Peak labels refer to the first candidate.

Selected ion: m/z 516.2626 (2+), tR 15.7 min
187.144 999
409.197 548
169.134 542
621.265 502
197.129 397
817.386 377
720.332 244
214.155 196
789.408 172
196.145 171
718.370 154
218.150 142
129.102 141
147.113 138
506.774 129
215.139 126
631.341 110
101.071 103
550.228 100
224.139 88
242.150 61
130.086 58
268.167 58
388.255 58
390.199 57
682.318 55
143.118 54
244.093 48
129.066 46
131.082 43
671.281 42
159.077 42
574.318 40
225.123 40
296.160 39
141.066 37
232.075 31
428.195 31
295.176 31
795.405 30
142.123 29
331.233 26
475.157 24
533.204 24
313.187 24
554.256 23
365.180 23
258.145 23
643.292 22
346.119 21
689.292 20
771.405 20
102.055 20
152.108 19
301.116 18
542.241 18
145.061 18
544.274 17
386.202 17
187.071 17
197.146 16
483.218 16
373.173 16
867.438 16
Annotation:
a2 187.14
y7(2+) 409.20
y5 621.27
b2-18 197.13
y7 817.39
y6 720.33
y1-18 129.10
y1 147.11
b2 215.14
y4 550.23
y1-17 130.09
int. PVA 268.17
y3 390.20
int. NE 244.09
int. PVAC(cam)NE 671.28
int. AC(cam) 232.08
int. PVAC(cam) 428.20
int. AC(cam)NE 475.16
y4-17 533.20
y2-18 258.15
int. AC(cam)N 346.12
immonium E 102.06
int. PVAC(cam)N 542.24
y3-17 373.17
Peptide call: TLPVAC(cam)NEK - 0.99
Formula: C43H74N12O15S | Theoretical neutral mass: 1030.5117 Da | Share of listed intensity explained: 60% | Backbone bonds with an ion: 6 of 8 | Precursor neutral mass: 1030.511 Da | Specificity: one end was not made by the enzyme | Residues the ladder does not order: T1-L2, N7-E8

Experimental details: Enzyme used for proteolysis: trypsin. Acquisition details: instrument Q Exactive HF, fragmentation HCD.